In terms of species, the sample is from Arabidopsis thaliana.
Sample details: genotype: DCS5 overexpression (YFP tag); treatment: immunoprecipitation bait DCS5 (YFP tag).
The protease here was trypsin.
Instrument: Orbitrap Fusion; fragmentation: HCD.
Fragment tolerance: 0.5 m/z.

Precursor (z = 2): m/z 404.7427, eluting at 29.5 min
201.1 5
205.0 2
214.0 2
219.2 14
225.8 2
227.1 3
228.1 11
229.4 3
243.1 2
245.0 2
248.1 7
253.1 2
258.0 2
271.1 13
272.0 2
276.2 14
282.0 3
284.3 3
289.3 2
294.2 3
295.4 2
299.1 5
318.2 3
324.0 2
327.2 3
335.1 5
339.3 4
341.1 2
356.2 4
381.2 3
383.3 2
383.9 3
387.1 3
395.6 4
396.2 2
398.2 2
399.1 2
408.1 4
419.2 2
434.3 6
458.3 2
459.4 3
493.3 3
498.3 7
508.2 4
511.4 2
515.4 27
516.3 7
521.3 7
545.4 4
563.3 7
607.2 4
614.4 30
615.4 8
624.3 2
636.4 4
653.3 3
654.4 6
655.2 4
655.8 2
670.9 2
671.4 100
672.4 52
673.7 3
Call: HGVGGLLR - very strong, 99%
Chemical formula: C35H61N13O9
Monoisotopic mass: 807.4715 Da
Precursor mass error: -0.8 ppm
Matched intensity: 62%
Bond coverage: 5 of 7
Neutral mass: 807.471 Da
Fragment ions:
271.1 → y2-NH3
276.2 → b3-H2O
294.2 → b3
383.3 → y3-H2O
458.3 → y4
498.3 → y5-NH3
515.4 → y5
516.3 → y5 iso1
521.3 → b6
614.4 → y6
615.4 → y6 iso1
654.4 → y7-NH3
671.4 → y7
672.4 → y7 iso1